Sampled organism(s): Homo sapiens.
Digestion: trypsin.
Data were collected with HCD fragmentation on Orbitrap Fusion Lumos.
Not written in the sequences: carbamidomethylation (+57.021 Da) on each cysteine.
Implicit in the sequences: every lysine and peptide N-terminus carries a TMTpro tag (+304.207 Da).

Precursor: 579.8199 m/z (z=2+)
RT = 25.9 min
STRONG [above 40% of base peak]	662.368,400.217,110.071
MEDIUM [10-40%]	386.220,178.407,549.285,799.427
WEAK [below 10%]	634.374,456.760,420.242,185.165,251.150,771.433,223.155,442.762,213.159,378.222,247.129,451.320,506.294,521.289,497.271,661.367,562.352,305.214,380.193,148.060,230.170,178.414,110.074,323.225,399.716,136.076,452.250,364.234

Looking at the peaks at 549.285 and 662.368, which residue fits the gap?
They sit 113.083 apart, and that matches leucine or isoleucine (L/I) (residue mass 113.084).

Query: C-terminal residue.
Glutamate, i.e. E.

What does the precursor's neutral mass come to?
With 1.00728 as the proton mass, (m/z − 1.00728) × 2 = 1157.625 Da.

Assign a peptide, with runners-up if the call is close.
DELHIVE
Confidence in the match: near certain, 98%

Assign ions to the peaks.
148.060 is y(1)+; 247.129 is y(2)+; 497.271 is y(4)+; 420.242 is b(1)+; 549.285 is b(2)+; 662.368 is b(3)+; 799.427 is b(4)+; 400.217 is b(4)++; 456.760 is b(5)++; 506.294 is b(6)++; 521.289 is a(2)+; 634.374 is a(3)+; 771.433 is a(4)+; 185.165 is internal IV-CO; 213.159 is internal IV; 223.155 is internal LH-CO; 251.150 is internal LH; 364.234 is internal LHI; 380.193 is internal ELH; 110.071 is imm. H; 305.214 is whole tag

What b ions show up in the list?
b1, b2, b3, b4, b5 and b6.

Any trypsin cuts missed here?
There are none.

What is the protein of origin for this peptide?
Nucleophosmin (NPM1, P06748), residues 55 to 61.